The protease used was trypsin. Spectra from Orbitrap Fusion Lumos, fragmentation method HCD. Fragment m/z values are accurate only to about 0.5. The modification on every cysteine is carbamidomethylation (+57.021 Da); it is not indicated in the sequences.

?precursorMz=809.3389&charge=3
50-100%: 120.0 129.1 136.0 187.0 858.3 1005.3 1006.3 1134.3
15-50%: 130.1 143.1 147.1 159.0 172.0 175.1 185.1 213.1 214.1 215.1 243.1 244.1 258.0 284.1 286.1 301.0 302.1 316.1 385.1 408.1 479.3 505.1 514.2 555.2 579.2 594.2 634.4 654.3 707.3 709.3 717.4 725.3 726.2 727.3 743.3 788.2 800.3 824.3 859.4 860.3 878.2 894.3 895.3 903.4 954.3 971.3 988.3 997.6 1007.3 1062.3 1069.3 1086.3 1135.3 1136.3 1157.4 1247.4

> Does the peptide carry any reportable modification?
No, there is none to report.

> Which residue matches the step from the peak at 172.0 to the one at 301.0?
It works out to 129.0, which fits glutamate (E) (residue mass 129.0).

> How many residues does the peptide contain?
Residue count: 22.

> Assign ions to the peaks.
147.1: y1 +K, 284.1: y2 +H, 385.1: y3 +T, 514.2: y4 +E, 743.3: y6 +ND, 858.3: y7 +D, 1005.3: y8 +F, 1134.3: y9 +E, 1247.4: y10 +L, 717.4: y12++ +GE, 172.0: b3 +GGG, 301.0: b4 +E, 579.2: b6 +DY, 894.3: b9 +EDA, 129.1: y1-H2O, 988.3: y8-NH3, 120.0: F immonium, 136.0: Y immonium, 859.4: y7 isotope, 1006.3: y8 isotope, 1135.3: y9 isotope

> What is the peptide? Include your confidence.
1) GGGEDYEDAVGELEFDNDETHK, probability 99%

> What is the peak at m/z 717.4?
The peak at m/z 717.4 is the ion y12++, which here means the last 12 residues (GELEFDNDETHK), charge 2+.

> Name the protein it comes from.
Calx-beta domain-containing protein (A0A913Y4U1), residues 577 to 598.